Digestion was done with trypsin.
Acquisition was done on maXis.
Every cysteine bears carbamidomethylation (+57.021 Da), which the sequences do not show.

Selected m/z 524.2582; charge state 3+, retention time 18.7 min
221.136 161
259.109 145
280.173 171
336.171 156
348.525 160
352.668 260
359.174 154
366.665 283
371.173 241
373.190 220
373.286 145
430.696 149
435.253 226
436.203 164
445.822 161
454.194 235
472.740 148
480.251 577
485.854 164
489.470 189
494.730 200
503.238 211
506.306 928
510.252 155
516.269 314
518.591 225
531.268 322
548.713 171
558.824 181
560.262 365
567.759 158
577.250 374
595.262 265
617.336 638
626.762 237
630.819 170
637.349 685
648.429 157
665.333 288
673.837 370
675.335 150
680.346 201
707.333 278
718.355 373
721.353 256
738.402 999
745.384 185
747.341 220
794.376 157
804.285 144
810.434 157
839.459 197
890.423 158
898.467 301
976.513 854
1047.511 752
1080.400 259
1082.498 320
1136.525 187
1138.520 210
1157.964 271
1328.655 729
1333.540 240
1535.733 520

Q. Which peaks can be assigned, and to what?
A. 506.306 is y4; 637.349 is y5 +M; 738.402 is y6 +T; 839.459 is y7 +T; 976.513 is y8 +H; 1136.525 is y9 +C; 673.837 is y11 2+ +PI; 595.262 is b5; 366.665 is b6 2+ +H; 480.251 is y8-NH3 2+; 560.262 is y9-NH3 2+; 1328.655 is y11-H2O; 665.333 is y11-NH3 2+; 577.250 is b5-H2O; 518.591 is p-NH3 3+; 371.173 is internal PIC

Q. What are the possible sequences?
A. HSPICHTTMAFLR
Conf.: 99%

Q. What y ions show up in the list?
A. y4, y5, y6, y7, y8, y9 and y11.

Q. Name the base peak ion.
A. The peak at m/z 738.402 is y6: the last 6 residues (TMAFLR), charge 1+.

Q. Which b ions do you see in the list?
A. b5 and b6.